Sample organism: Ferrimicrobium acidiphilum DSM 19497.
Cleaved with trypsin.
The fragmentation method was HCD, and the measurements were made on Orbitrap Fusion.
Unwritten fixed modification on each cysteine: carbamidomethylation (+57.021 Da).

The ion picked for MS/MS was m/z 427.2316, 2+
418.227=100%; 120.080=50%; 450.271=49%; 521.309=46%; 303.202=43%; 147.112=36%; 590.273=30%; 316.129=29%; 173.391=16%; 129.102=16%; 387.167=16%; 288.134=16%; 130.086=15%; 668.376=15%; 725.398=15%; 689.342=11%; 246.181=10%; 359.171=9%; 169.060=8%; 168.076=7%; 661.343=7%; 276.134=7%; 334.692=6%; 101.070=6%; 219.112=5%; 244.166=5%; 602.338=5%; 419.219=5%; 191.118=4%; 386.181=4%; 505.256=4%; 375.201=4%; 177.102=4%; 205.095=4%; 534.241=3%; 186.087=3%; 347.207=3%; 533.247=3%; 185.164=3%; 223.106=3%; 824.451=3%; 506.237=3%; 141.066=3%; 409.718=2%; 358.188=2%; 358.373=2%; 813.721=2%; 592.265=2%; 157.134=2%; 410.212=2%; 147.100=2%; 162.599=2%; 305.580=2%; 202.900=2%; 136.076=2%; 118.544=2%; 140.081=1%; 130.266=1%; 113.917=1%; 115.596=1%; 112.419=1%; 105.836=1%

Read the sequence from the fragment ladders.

The precursor, m/z 427.2316 with charge state 2+, has neutral mass 852.449 Da.

The y ladder begins at 19.018 (water plus a proton) and is read from the C-terminus:
y1 147.112: +128.094 = K
y2 246.181: +99.069 = V
y3 303.202: +57.021 = G
y4 450.271: +147.069 = F
y5 521.309: +71.038 = A
y6 668.376: +147.067 = F
y7 725.398: +57.022 = G
Last y -> MH+ (whole peptide): 128.06 = Q

It matches QGFAFGVK, which is 852.449 Da by calculation.

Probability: 0.99
Assigned peaks: 418.227 (prec-H2O++) | 120.080 (Imm-F) | 450.271 (y4+) | 521.309 (y5+) | 303.202 (y3+) | 147.112 (y1+) | 590.273 (b6-H2O+) | 316.129 (b3-NH3+) | 129.102 (y1-H2O+) | 387.167 (b4-NH3+) | 130.086 (y1-NH3+) | 668.376 (y6+) | 725.398 (y7+) | 689.342 (b7-H2O+) | 246.181 (y2+) | 169.060 (b2-NH3+) | 168.076 (b2-H2O+) | 276.134 (int. GFA) | 334.692 (y6++) | 101.070 (a1+) | 219.112 (int. FA) | 191.118 (int. FA-CO) | 386.181 (b4-H2O+) | 375.201 (int. AFGV) | 177.102 (int. GF-CO) | 205.095 (int. GF) | 186.087 (b2+) | 533.247 (b5-H2O+)